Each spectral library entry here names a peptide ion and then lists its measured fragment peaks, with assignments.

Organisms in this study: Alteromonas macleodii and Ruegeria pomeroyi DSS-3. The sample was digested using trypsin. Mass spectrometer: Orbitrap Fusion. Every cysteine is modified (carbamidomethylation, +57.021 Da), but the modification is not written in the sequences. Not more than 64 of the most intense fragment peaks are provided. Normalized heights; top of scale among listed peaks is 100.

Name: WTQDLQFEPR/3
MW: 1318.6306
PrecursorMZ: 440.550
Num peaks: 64
158.092 7 y1-17
159.091 22 imm W
170.060 6
175.119 27 y1
187.086 2
201.123 4 internal-DL-28
212.139 2
218.121 3
219.149 16
226.083 2
227.064 3
229.117 3 internal-DL
230.111 4 internal-TQ
231.113 7
242.128 2
243.112 2
244.092 9 internal-QD
247.143 3
249.123 5 internal-FE-28
253.096 4
254.161 3 y2-18
255.145 22 y2-17
260.138 5 a2
270.123 2 b2-18
271.106 5
272.171 100 y2
277.118 2 internal-FE
288.133 12 b2
316.113 2
328.113 2
329.668 4 y5-18^2+
345.140 15 internal-TQD
355.123 2
357.176 3 internal-QDL
366.177 2
383.202 6 y3-18
398.181 5 b3-18
399.165 4 b3-17
401.213 10 y3
402.245 3
416.193 4 b3
435.234 8
458.224 2 internal-TQDL
486.200 2
496.180 2
497.168 3
506.271 7
513.202 3
514.193 15 b4-17
515.327 3
516.331 6
531.218 23 b4
548.282 49 y4
605.342 3
616.305 3 a5
623.340 2
626.292 3 b5-18
630.355 7
631.359 20
644.304 4 b5
658.328 3 y5-18
659.314 24 y5-17
676.340 12 y5
730.428 3
Match probability: 99%